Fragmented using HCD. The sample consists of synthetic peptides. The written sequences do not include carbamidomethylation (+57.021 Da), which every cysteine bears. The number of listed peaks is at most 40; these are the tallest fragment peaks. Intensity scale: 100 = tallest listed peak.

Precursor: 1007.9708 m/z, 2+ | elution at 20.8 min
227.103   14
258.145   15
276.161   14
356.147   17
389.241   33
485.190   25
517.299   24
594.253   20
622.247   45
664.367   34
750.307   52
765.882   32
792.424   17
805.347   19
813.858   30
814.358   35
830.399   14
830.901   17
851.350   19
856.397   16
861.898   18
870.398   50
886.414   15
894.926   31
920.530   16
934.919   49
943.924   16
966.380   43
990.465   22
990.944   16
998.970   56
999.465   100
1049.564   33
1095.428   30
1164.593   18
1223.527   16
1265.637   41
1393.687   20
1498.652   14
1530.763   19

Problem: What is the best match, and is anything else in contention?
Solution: PEEEHQTDEKQFQIEK
Conf.: almost certain, 99%
Could also be: none found

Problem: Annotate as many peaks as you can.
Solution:
999.465 precursor-NH3++
998.970 precursor-H2O++
750.307 b6+
870.398 b14++
934.919 b15++
622.247 b5+
966.380 b8+
1265.637 y10+
814.358 b13++ isotope
664.367 y5+
1049.564 y8+
389.241 y3+
765.882 y12++
894.926 y14++
813.858 b13++
1095.428 b9+
485.190 b4+
517.299 y4+
594.253 a5+
1393.687 y11+
805.347 b13-NH3++
851.350 b7+
1530.763 y12+
1164.593 y9+
792.424 y6+
356.147 b3+
830.901 y13++ isotope
1223.527 b10+
920.530 y7+
886.414 y14-NH3++
258.145 y2-H2O+
227.103 b2+
830.399 y13++
276.161 y2+
1498.652 b12+

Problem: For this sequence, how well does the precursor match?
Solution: The m/z calculates to 1007.9713, so the error is -0.5 ppm.